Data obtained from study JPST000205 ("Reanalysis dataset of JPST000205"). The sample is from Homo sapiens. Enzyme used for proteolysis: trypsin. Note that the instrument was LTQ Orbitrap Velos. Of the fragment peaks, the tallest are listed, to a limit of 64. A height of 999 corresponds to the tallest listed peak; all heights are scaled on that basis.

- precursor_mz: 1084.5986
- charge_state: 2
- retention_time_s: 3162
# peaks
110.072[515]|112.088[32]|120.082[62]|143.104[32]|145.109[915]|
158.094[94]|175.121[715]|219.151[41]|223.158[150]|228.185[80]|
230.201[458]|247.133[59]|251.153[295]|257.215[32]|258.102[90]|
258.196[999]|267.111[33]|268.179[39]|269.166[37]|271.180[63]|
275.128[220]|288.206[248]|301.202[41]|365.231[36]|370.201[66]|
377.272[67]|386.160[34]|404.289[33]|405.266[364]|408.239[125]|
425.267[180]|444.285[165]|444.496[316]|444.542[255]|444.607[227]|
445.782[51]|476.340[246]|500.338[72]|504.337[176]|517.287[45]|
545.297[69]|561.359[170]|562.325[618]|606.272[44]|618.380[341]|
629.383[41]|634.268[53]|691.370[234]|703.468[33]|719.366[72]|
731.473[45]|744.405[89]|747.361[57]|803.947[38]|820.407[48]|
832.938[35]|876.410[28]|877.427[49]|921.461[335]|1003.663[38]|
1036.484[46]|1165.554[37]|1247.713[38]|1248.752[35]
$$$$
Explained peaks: 258.196: b1, 145.109: cleaved tag, 175.121: y1, 562.325: y4, 110.072: imm(H), 230.201: a1, 405.266: b2, 618.380: b5, 921.461: y7, 251.153: int. HL, 288.206: y2, 476.340: a3, 691.370: y5, 275.128: int. HH, 425.267: y3, 504.337: b3, 561.359: b4, 223.158: int. HL-CO, 408.239: y3-NH3, 158.094: y1-NH3, 500.338: int. GGIK(+144.10), 719.366: y10²⁺, 545.297: y4-NH3, 377.272: a2, 271.180: y2-NH3, 120.082: imm(F), 247.133: int. HH-CO, 820.407: y6, 1036.484: y8, 731.473: b6, 803.947: b12²⁺, 1003.663: b7, 832.938: y13²⁺, 703.468: a6, 267.111: int. EH, 112.088: imm(R-NH3)
Top hit: (+144.10)-IFVGGIK(+144.10)EDTEEHHLR (prob. 0.45); else (+144.10)-LFVGGIK(+144.10)EDTEEHHLR (prob. 0.45)
Leucine and isoleucine cannot be told apart here.